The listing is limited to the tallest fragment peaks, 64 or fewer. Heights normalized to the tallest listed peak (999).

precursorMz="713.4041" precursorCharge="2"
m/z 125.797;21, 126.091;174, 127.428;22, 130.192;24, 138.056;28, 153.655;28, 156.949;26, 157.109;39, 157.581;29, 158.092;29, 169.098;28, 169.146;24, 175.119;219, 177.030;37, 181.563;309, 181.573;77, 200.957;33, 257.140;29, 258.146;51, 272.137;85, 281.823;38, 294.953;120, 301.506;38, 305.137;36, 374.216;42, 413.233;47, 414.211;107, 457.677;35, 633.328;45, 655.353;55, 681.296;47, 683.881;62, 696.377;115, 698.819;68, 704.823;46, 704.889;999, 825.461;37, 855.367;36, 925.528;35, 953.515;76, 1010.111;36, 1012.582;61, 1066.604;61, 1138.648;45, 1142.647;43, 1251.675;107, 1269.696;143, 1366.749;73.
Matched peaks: y(1)+ (175.12) | y(10)+ (1269.70) | b(3)+ (414.21) | b(5)+ (655.35) | b(6)+ (825.46) | b(6)++ (413.23) | b(7)+ (953.52) | b(8)+ (1066.60) | b(10)+ (1251.68) | y(1)-H2O+ (157.11) | y(1)-NH3+ (158.09) | y(2)-NH3+ (272.14) | a(7)+ (925.53) | precursor-NH3++ (704.89) | imm K(ac)-NH3 (126.09)
Best match: RQEQLK(+42.01)QLANR, probability 99%
Modifications: acetylation on K6; Monoisotopic mass: 1424.7848 Da; Intensity explained: 56%; Backbone bonds with an ion: 7 of 10; Source protein: Zinc finger chaperone ZPR1 (ZPR1, P53303); Taxon: Saccharomyces cerevisiae; Neutral mass: 1424.794 Da; Residues whose order the peaks leave open: Q2-E3, Q4-L5, A9-N10

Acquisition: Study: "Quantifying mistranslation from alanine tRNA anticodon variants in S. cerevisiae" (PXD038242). Organism(s): Saccharomyces cerevisiae. Recorded for this sample: material: cells; medium: medium lacking leucine and uracil. The proteins had been digested by trypsin. Run on Orbitrap Eclipse, fragmented with HCD.